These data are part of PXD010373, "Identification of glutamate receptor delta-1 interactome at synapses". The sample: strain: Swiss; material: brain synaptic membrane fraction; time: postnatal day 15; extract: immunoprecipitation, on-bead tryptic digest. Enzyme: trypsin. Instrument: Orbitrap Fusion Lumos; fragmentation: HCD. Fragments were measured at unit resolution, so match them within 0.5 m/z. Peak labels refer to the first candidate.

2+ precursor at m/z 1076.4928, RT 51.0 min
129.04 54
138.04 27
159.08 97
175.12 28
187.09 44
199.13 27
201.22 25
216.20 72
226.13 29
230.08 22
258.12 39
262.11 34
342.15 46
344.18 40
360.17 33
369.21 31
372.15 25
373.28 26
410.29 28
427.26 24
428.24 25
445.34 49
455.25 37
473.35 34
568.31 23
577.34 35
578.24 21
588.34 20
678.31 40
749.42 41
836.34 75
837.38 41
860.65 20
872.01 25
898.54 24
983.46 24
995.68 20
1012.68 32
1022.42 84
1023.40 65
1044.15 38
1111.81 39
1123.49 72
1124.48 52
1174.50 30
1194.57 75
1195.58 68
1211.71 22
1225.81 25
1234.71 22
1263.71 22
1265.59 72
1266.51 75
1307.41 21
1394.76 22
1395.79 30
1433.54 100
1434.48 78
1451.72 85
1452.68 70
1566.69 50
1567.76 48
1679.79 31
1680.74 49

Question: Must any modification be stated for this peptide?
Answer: None to report.

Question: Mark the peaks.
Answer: 175.12 y1, 262.11 y2, 577.34 y5, 678.31 y6, 749.42 y7, 836.34 y8, 1022.42 y9, 1123.49 y10, 1194.57 y11, 1265.59 y12, 1394.76 y13, 1451.72 y14, 1566.69 y15, 1679.79 y16, 216.20 b2, 360.17 b4, 473.35 b5, 373.28 y3-H2O, 199.13 b2-NH3, 342.15 b4-H2O, 455.25 b5-H2O, 568.31 b6-H2O, 159.08 immonium W, 837.38 y8 iso1, 1023.40 y9 iso1, 1124.48 y10 iso1, 1195.58 y11 iso1, 1452.68 y14 iso1, 1567.76 y15 iso1

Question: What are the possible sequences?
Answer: SQSGILDGEAATWSATGEESR
Confidence in the match: 0.99
Other contenders: none close

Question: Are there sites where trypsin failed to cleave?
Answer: The peptide contains none.

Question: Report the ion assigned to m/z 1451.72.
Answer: m/z 1451.72 is y14: the last 14 residues (GEAATWSATGEESR), charge 1+.